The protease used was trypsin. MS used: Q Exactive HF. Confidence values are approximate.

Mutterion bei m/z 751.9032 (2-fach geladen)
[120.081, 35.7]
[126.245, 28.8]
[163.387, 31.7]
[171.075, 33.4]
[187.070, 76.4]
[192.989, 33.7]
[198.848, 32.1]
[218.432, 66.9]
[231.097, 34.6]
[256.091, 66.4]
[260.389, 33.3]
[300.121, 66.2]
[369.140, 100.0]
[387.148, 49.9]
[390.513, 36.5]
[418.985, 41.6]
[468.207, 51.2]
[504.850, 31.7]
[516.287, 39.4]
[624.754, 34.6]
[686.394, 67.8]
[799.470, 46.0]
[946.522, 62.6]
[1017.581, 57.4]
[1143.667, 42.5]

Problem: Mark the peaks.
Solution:
  516.287 y(5)+
  686.394 y(7)+ +GL
  799.470 y(8)+ +I
  1017.581 y(10)+ +AF
  171.075 b(2)+ +[+42.0106]-AG
  300.121 b(3)+ +E
  387.148 b(4)+ +S
  369.140 b(4)-H2O+
  468.207 b(5)-H2O+
  187.070 internal GE
  120.081 imm F

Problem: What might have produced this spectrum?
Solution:
1. [+42.0106]-AGESVAFIGLGNIGR: 99%

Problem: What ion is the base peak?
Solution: At m/z 369.140 the ion is b(4)-H2O+, which denotes the first 4 residues (AGES), charge 1+ after loss of water.

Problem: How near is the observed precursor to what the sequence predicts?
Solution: Error +2.0 ppm vs. calculated m/z 751.9017.

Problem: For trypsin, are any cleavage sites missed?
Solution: None.

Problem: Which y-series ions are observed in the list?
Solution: y5, y7, y8 and y10.